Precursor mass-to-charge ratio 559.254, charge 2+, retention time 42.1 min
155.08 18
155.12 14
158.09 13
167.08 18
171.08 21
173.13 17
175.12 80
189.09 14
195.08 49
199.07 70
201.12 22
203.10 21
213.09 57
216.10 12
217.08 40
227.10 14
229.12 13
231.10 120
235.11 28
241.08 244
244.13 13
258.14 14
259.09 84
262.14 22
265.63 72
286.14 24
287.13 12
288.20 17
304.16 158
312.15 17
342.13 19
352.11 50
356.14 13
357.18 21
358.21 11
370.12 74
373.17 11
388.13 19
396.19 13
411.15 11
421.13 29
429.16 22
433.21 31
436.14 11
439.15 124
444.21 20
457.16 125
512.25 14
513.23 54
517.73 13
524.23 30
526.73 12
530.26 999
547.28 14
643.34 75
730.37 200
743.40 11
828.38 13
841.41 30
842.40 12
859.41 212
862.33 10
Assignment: EEESIPEER
Reliability: near certain
Calculated monoisotopic mass: 1116.4935 Da
Neutral mass: 1116.493 Da
Order not fixed by the main ion series: none
Ions assigned: 530.26 is y4, 241.08 is b2-H2O, 859.41 is y7, 730.37 is y6, 304.16 is y2, 457.16 is b4-H2O, 231.10 is a2, 259.09 is b2, 175.12 is y1, 643.34 is y5, 370.12 is b3-H2O, 265.63 is y4++, 199.07 is int. ES-H2O, 513.23 is y4-NH3, 217.08 is int. ES, 433.21 is y3, 841.41 is y7-H2O, 201.12 is int. SI, 357.18 is y6-NH3++, 388.13 is b3, 173.13 is int. SI-CO, 189.09 is int. ES-CO, 227.10 is int. PE, 512.25 is y4-H2O, 158.09 is y1-NH3, 356.14 is int. PEE, 287.13 is y2-NH3

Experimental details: Species of origin: Aquifex aeolicus. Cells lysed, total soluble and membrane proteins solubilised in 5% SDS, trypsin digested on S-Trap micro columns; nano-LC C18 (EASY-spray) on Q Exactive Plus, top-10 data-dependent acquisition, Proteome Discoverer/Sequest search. Digested with trypsin. MS/MS fragmentation: HCD.